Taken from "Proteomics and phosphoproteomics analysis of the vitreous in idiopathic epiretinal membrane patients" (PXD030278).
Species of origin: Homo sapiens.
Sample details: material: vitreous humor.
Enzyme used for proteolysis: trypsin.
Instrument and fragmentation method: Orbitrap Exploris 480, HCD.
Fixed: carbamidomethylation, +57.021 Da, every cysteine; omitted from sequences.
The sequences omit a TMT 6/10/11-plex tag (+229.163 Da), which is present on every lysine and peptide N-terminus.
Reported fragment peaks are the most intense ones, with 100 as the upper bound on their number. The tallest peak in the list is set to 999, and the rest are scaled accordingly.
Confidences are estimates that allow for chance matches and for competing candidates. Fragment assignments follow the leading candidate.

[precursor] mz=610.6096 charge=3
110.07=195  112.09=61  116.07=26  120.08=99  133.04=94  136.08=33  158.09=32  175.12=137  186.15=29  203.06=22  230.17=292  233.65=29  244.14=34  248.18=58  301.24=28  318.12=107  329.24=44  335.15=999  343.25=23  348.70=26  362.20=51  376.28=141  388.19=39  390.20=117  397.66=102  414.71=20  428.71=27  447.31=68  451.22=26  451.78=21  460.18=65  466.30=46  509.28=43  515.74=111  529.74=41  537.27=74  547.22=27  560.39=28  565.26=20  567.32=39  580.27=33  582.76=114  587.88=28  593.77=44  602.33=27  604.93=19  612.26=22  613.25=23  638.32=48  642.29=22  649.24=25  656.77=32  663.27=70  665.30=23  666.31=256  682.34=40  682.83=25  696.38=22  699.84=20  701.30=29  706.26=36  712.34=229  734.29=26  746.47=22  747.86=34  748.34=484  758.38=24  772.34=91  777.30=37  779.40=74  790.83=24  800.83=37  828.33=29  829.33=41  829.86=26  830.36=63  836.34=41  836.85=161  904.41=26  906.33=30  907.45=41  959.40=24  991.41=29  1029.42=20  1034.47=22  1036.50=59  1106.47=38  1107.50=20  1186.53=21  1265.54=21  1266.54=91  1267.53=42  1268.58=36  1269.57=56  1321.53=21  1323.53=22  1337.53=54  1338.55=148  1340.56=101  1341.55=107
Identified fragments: 175.12 [y1+ +R], 335.15 [y2+ +C], 701.30 [y6+], 772.34 [y7+ +A], 582.76 [y10++ +LQE(na)], 390.20 [b1+ +C], 537.27 [b2+ +F], 666.31 [b3+ +E], 779.40 [b4+ +L], 907.45 [b5+ +Q], 1186.53 [b8+ +E(na)AG], 158.09 [y1-NH3+], 318.12 [y2-NH3+], 906.33 [y8-NH3+], 362.20 [a1+], 638.32 [a3+], 604.93 [parent-NH3+++], 112.09 [immonium R-NH3], 120.08 [immonium F], 133.04 [immonium C(cam)], 230.17 [tag ion]
Match: CFELQEAGPPDCR, carrying a sodium ion in place of a proton (+21.982 Da) at an undetermined site [0.90]
Protein: Autotaxin (ENPP2, Q13822) | Neutral mass: 1828.807 Da